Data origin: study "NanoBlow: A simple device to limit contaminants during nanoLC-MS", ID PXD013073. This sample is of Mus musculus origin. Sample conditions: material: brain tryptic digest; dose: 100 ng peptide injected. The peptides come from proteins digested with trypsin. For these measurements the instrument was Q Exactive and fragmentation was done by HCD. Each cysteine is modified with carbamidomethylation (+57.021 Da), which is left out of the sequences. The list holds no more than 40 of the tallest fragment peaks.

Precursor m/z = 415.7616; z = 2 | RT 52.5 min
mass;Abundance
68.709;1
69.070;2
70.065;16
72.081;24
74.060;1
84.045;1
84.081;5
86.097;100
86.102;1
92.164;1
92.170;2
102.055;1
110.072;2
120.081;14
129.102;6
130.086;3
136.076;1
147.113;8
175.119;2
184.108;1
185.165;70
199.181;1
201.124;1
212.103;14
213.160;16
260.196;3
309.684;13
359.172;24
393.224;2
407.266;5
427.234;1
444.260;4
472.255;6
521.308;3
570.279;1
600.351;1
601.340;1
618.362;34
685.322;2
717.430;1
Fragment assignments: {"147.113": "y1 +K", "260.196": "y2 +I", "407.266": "y3 +F", "521.308": "y4 +N", "618.362": "y5 +P", "309.684": "y5 2+", "717.430": "y6 +V", "213.160": "b2 +IV", "129.102": "y1-H2O", "130.086": "y1-NH3", "601.340": "y5-NH3", "185.165": "a2", "184.108": "int. PN-CO", "212.103": "int. PN", "359.172": "int. PNF", "472.255": "int. PNFI", "70.065": "P immonium", "72.081": "V immonium", "84.081": "K-NH3 immonium", "86.097": "L/I immonium", "120.081": "F immonium"}
Match: IVPNFIK
P(correct): 0.99
Elemental formula: C41H67N9O9
Precursor error: +3.0 ppm
Cleavages seen: 6 of 6
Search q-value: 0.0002
Source protein: LanC-like protein 2 (Lancl2, Q9JJK2)
Protein positions: 69-75
Observed mass: 829.509 Da
Order taken from the database: none